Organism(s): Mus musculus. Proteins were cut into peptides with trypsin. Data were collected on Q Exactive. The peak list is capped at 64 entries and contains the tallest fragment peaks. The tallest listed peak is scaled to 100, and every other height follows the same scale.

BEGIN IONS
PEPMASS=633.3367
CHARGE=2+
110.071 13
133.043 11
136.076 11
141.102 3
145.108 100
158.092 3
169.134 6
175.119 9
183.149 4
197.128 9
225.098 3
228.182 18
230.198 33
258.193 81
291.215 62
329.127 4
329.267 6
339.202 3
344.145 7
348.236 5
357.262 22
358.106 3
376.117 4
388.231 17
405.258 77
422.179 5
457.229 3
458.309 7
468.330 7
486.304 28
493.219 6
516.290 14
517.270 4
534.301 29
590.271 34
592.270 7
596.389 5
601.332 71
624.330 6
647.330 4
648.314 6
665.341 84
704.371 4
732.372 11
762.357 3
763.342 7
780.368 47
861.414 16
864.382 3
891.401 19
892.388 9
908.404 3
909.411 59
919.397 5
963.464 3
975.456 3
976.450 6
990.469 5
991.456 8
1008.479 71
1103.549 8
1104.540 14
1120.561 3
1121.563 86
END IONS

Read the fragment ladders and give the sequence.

The precursor, m/z 633.3367 with charge state 2+, has neutral mass 1264.659 Da.

Here is the y series, read from the C-terminus and starting from water plus a proton (19.018):
y1 291.215: +272.197 = K(+144.10)
y2 405.258: +114.043 = N
y3 534.301: +129.043 = E
y4 665.341: +131.040 = M
y5 780.368: +115.027 = D
y6 909.411: +129.043 = E
y7 1008.479: +99.068 = V
Intact peptide (MH+) less the final y ion: 257.19 = L/I with the terminal +144.10

The b-ion series, read from the N-terminus, with a start of 1.007 (one proton):
b1 258.193: +257.186 = L/I with the terminal +144.10
b2 357.262: +99.069 = V
b3 486.304: +129.042 = E
b4 601.332: +115.028 = D
b5 732.372: +131.040 = M
b6 861.414: +129.042 = E
b7 975.456: +114.042 = N
End of the b ladder to MH+ - H2O: 272.20 = K(+144.10)

The peptide that matches is (+144.10)-LVEDMENK(+144.10), with a calculated mass of 1264.658 Da. Caveat: nothing in these steps tells L from I.

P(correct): 99%
Marked peaks:
145.108 tag ion
230.198 a1+
258.193 b1+
291.215 y1+
329.267 a2+
344.145 internal VED
357.262 b2+
358.106 internal EDM-H2O
376.117 internal EDM
388.231 y2-NH3+
405.258 y2+
458.309 a3+
486.304 b3+
516.290 y3-H2O+
517.270 y3-NH3+
534.301 y3+
601.332 b4+
624.330 precursor-H2O++
647.330 y4-H2O+
648.314 y4-NH3+
665.341 y4+
732.372 b5+
762.357 y5-H2O+
763.342 y5-NH3+
780.368 y5+
861.414 b6+
891.401 y6-H2O+
892.388 y6-NH3+
909.411 y6+
975.456 b7+
990.469 y7-H2O+
991.456 y7-NH3+
1008.479 y7+